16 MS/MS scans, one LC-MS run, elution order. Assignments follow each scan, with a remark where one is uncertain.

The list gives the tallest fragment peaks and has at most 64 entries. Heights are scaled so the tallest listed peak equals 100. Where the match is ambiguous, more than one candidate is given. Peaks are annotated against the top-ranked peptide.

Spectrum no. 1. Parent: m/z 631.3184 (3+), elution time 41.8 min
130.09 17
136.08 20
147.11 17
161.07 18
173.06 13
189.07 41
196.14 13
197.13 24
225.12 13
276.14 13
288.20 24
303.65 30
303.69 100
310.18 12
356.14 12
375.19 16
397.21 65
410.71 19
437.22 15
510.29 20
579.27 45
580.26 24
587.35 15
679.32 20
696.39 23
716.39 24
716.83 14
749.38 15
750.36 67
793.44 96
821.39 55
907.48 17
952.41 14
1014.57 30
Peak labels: y1 at 147.11 | y2 at 310.18 | y3 at 397.21 | y4 at 510.29 | y6 at 696.39 | y7 at 793.44 | y8 at 907.48 | y1-NH3 at 130.09 | b2-NH3 at 225.12 | b5-H2O at 579.27 | b5-NH3 at 580.26 | b6-NH3 at 679.32 | b7-H2O at 749.38 | b7-NH3 at 750.36 | b7-H2O++ at 375.19 | b8-NH3 at 821.39 | b8-H2O++ at 410.71 | int AM(ox)H at 356.14 | Imm-Y at 136.08
Peptide: QLAM(ox)HVAAM(ox)NPSVLSYK, 90%
Elemental formula: C82H134N22O25S2
Bonds covered: 7 of 16
Source protein: Elongation factor Ts (tsf, Q8DS12)
Neutral mass: 1890.933 Da

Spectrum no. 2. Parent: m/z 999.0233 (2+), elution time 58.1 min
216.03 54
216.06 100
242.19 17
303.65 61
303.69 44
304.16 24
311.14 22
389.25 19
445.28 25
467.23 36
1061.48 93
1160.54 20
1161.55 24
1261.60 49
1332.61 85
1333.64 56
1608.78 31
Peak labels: y4 at 445.28 | y10 at 1061.48 | y11 at 1160.54 | y12 at 1261.60 | y13 at 1332.61 | y15 at 1608.78 | b2 at 242.19 | b3 at 389.25 | int FY at 311.14 | y11 13C at 1161.55
Peptide: IKFYIATVGNNSEDAQVK, 90%
Elemental formula: C89H141N23O29
Bonds covered: 7 of 17
Source protein: Phosphoglucomutase (IGS65_002860, A0AAX1K4R5)
Neutral mass: 1996.032 Da

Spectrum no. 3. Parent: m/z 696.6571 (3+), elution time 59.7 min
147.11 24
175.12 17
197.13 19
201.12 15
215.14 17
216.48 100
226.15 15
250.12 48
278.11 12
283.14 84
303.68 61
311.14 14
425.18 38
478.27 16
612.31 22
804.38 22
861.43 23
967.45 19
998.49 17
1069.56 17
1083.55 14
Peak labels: y1 at 147.11 | y8 at 861.43 | y9 at 998.49 | y10 at 1069.56 | b2 at 311.14 | a2 at 283.14
Peptide: FYDM(ox)EFGLAHNGNLTNTK, 85%
Elemental formula: C92H134N24O30S
Bonds covered: 5 of 17
Source protein: Amidophosphoribosyltransferase (purF, A0AAX1K2K2)
Neutral mass: 2086.949 Da

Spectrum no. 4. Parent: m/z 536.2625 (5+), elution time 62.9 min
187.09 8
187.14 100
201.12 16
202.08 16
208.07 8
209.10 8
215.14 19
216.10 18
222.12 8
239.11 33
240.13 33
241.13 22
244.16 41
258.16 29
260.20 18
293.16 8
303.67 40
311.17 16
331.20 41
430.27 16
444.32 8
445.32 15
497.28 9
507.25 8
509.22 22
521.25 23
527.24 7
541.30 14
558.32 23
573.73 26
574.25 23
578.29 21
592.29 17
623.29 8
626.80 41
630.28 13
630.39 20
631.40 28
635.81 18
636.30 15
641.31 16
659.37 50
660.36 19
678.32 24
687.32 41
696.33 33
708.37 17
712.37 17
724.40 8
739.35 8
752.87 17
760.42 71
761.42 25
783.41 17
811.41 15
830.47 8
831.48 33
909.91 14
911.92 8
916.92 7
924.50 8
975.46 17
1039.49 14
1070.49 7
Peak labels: no ion series assigned
Peptide: no confident match
Neutral mass: 2676.276 Da

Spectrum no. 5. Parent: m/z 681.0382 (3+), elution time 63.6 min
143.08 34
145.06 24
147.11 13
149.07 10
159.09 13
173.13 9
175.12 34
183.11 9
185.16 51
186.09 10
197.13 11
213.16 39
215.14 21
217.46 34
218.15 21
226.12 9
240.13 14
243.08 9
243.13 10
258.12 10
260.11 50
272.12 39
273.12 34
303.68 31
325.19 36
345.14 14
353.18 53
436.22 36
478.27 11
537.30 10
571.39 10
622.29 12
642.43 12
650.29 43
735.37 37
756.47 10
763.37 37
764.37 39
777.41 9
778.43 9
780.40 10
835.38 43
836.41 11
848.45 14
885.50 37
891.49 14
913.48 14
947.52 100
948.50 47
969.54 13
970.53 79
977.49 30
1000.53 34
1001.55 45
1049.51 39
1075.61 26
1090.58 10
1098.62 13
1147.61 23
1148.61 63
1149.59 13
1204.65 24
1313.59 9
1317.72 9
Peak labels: no ion series assigned
Peptide: not identified
Neutral mass: 2040.093 Da

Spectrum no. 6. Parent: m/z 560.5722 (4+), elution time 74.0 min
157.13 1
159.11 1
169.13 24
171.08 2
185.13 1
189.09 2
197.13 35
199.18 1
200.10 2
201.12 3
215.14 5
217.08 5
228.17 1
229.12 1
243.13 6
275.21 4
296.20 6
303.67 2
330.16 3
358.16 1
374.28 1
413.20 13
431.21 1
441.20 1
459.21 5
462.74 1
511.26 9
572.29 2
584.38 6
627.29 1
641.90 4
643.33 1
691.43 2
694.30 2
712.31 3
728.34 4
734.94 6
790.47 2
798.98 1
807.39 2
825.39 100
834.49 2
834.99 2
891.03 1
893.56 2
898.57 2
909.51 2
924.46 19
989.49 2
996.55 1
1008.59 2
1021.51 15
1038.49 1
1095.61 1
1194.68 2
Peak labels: y2 at 275.21 | y3 at 374.28 | y8 at 898.57 | y10++ at 584.38 | y11++ at 641.90 | y12++ at 691.43 | y13++ at 734.94 | y14++ at 798.98 | y15++ at 834.49 | y16++ at 891.03 | b2 at 217.08 | b3 at 330.16 | b4 at 459.21 | b5 at 572.29 | b6 at 643.33 | b4-H2O at 441.20 | a2 at 189.09 | a4 at 431.21 | y15++ 13C at 834.99
Peptide: TDIEIAQSVDLRPITNVVKK, 99%
Elemental formula: C98H171N27O32
Bonds covered: 12 of 19
Source protein: Formate--tetrahydrofolate ligase (fhs, Q59925)
Neutral mass: 2238.260 Da

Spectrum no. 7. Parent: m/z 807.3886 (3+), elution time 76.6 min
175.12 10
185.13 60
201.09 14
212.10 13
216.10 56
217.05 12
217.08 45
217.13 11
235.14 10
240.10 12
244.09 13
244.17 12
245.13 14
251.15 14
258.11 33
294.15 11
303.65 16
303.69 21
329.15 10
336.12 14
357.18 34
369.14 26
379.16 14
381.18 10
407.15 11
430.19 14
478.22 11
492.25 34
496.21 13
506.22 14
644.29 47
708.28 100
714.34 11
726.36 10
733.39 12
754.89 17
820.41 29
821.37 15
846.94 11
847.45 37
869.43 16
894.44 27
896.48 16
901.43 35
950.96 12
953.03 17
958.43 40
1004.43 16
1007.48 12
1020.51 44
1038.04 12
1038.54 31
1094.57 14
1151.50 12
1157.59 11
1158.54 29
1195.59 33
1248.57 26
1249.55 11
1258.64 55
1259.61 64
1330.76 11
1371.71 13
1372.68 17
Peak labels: y2 at 294.15 | y3 at 381.18 | y4 at 496.21 | y6 at 708.28 | y7 at 821.37 | y8 at 958.43 | y10 at 1158.54 | y11 at 1259.61 | y12 at 1372.68 | y16++ at 901.43 | y17++ at 950.96 | b2 at 185.13 | b4 at 357.18 | b19++ at 1020.51 | y4-NH3++ at 240.10 | y6-CH4SO at 644.29 | y11-CH4SO at 1195.59 | y16-CH4SO++ at 869.43 | b17-H2O++ at 896.48 | int AGD at 244.09 | int AEQ at 329.15 | int GDY at 336.12 | int AGDY at 407.15 | int AEQT at 430.19
Peptide: LAGDYVAEQTITTVHLPDDSM(ox)K, 90%
Elemental formula: C104H166N26O38S
Bonds covered: 13 of 21
Source protein: Ribonuclease Y (rny, Q8DVK7)
Neutral mass: 2419.144 Da

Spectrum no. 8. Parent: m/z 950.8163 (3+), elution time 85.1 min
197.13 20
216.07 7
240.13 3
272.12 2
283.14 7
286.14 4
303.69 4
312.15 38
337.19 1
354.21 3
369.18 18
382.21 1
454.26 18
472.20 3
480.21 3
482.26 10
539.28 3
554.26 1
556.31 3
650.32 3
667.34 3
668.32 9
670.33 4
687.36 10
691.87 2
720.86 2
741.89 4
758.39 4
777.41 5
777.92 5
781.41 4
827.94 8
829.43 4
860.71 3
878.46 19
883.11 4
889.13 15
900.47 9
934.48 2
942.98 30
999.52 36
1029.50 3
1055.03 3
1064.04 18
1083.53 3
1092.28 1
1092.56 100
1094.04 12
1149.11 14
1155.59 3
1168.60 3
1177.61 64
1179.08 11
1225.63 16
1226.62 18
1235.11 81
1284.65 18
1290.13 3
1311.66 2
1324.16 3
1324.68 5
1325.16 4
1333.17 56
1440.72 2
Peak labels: no ion series assigned
Peptide: unassigned
Neutral mass: 2849.427 Da

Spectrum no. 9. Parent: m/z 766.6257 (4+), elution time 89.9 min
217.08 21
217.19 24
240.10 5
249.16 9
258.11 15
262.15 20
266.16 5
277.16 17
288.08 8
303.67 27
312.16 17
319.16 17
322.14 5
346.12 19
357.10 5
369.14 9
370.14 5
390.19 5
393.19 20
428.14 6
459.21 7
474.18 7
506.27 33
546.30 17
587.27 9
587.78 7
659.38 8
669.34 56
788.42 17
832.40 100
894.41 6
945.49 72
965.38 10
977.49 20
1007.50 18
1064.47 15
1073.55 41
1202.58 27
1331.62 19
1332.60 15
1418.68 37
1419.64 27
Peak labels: no ion series assigned
Peptide: none found
Neutral mass: 3062.474 Da

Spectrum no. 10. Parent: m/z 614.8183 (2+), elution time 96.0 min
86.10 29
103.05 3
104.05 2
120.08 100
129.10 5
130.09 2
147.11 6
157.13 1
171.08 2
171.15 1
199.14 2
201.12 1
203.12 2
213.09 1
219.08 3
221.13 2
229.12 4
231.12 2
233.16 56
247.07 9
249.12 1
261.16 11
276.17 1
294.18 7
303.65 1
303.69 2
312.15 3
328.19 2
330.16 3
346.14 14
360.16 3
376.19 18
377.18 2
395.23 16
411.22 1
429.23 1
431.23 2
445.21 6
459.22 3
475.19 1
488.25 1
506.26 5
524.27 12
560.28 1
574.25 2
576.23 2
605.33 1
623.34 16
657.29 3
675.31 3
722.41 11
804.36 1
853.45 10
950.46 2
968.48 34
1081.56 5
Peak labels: y1 at 147.11 | y2 at 294.18 | y3 at 395.23 | y4 at 524.27 | y5 at 623.34 | y6 at 722.41 | y7 at 853.45 | y8 at 968.48 | y9 at 1081.56 | b2 at 261.16 | b3 at 376.19 | y1-H2O at 129.10 | y1-NH3 at 130.09 | y2-H2O at 276.17 | y4-H2O at 506.26 | y5-H2O at 605.33 | y8-H2O at 950.46 | a2 at 233.16 | int VV-CO at 171.15 | int VV at 199.14 | int LD-CO at 201.12 | int MV-CO at 203.12 | int DM-CO at 219.08 | int TF-CO at 221.13 | int LD at 229.12 | int MV at 231.12 | int DM at 247.07 | int TF at 249.12 | int VET-H2O at 312.15 | int VVE at 328.19 | int VET at 330.16 | int DMV at 346.14 | int LDM at 360.16 | int VVET at 429.23 | int DMVV at 445.21 | int LDMV at 459.22 | Imm-L/I at 86.10 | Imm-M at 104.05 | Imm-F at 120.08
Peptide: FLDMVVETFK, 99%
Elemental formula: C58H89N11O16S
Bonds covered: 9 of 9
Source protein: NAD-dependent succinate-semialdehyde dehydrogenase (IGS65_007430, A0AAX1K196)
Neutral mass: 1227.622 Da

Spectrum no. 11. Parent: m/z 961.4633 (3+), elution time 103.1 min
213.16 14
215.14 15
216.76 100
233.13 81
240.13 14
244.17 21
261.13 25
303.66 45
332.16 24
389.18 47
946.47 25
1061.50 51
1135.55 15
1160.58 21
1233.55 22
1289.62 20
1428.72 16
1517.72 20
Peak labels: y2 at 244.17 | y11 at 1233.55 | b2 at 261.13 | b3 at 332.16 | b4 at 389.18 | a2 at 233.13
Peptide: M(ox)IAGLEDITEGNLYIDDKLMNDASPK, 60%
Neutral mass: 2881.368 Da

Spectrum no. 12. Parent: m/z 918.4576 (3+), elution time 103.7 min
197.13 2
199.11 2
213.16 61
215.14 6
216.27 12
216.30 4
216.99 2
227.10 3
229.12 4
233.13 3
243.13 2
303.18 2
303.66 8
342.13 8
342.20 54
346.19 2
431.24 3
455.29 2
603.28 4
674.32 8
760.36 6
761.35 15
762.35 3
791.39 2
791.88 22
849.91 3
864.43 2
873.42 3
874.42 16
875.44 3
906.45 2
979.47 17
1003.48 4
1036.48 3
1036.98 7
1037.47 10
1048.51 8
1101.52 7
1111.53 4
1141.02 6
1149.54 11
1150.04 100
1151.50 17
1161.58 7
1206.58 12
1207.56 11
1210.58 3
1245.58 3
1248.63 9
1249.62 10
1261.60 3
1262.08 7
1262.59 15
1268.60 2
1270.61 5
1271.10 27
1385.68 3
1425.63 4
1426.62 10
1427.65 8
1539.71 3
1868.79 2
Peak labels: no ion series assigned
Peptide: none found
Neutral mass: 2752.351 Da

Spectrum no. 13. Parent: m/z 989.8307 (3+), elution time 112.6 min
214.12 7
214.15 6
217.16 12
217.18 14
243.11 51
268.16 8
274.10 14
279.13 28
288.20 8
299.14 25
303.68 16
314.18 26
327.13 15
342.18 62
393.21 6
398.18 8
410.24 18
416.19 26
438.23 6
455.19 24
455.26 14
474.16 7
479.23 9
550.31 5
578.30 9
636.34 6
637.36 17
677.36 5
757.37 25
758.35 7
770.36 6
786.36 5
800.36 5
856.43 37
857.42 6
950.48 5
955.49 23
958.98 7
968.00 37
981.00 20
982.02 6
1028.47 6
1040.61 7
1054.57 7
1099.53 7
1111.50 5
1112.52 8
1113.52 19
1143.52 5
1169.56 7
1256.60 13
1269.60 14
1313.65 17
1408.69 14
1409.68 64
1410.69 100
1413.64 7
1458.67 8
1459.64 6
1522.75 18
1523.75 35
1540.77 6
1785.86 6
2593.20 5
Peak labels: no ion series assigned
Peptide: unknown
Neutral mass: 2966.470 Da

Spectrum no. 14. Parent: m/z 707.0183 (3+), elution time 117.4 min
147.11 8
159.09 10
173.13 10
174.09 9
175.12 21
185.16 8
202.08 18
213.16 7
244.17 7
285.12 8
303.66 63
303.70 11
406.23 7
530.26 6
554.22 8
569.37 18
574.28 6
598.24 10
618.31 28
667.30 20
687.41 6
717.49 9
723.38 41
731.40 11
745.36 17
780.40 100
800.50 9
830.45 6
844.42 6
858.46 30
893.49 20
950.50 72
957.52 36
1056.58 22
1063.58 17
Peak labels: no ion series assigned
Peptide: no reliable match
Neutral mass: 2118.033 Da
Several fragments fit a peptide of similar m/z: IKSDSDVLVVIGIGGSYLGAR, 3+, precursor 707.06. Ions: y1 at 175.12 | y7 at 723.38 | y8 at 780.40 | b8 at 858.46 | y9 at 893.49 | y10 at 950.50 | b9 at 957.52

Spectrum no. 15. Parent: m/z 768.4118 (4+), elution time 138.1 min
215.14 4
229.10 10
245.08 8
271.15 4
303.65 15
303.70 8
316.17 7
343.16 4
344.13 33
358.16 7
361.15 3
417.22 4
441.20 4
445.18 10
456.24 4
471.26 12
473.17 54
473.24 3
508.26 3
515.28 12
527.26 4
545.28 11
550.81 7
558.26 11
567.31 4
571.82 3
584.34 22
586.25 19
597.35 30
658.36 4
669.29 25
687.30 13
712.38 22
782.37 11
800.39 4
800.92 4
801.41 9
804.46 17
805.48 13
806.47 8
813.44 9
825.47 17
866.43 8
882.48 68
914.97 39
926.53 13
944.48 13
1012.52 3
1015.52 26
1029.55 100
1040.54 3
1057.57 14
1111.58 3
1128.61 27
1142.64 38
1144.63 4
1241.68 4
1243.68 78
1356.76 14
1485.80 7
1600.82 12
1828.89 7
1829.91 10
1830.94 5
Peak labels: no ion series assigned
Peptide: no confident match
Neutral mass: 3069.618 Da

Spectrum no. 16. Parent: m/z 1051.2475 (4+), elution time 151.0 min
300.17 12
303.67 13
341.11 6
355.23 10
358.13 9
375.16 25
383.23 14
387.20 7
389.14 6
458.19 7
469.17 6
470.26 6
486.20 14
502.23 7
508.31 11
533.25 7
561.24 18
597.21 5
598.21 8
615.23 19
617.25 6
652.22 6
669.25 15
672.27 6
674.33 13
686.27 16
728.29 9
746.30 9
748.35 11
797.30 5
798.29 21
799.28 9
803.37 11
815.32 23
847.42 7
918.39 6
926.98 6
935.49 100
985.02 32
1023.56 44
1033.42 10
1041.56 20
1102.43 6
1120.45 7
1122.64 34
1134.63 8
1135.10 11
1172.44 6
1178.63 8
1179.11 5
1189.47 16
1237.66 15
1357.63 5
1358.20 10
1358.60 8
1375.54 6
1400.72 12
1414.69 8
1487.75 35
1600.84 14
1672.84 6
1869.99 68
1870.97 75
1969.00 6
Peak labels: y4 at 508.31 | y8 at 1023.56 | y9 at 1122.64 | y10 at 1237.66 | y11 at 1400.72 | y12 at 1487.75 | y13 at 1600.84 | y16 at 1869.99 | y16++ at 935.49 | y17++ at 985.02 | y18++ at 1041.56 | b3 at 358.13 | b4 at 486.20 | b5 at 615.23 | b6 at 686.27 | b7 at 815.32 | b10 at 1189.47 | b11 at 1375.54 | y16-NH3++ at 926.98 | b3-NH3 at 341.11 | b4-NH3 at 469.17 | b5-NH3 at 598.21 | b6-NH3 at 669.25 | b7-H2O at 797.30 | b7-NH3 at 798.29 | b10-NH3 at 1172.44 | int WI at 300.17 | int PNY at 375.16 | int PTAI at 383.23 | int SWL at 387.20 | int DSW at 389.14 | int QEAE at 458.19 | int PTAIS at 470.26 | int DSWL at 502.23 | int PNYW at 561.24 | int PNYWI at 674.33 | int PNYWIE at 803.37
Peptide: DNQQEAEPNYWIEDDSWLVPTAISYDVPFRDFTLK, 99%
Elemental formula: C192H273N45O62
Bonds covered: 17 of 34
Source protein: Alpha-1,4 glucan phosphorylase (glgP, A0AAX1K2T9)
Neutral mass: 4200.961 Da

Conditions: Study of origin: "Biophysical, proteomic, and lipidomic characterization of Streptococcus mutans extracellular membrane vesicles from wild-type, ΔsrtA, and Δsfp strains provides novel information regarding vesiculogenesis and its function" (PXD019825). In terms of species, the sample is from Streptococcus mutans serotype C. Sample details: material: cytoplasmic membrane; medium: Terleckyj defined medium; genotype: wild type. The proteins had been digested by trypsin. Instrument | Q Exactive HF.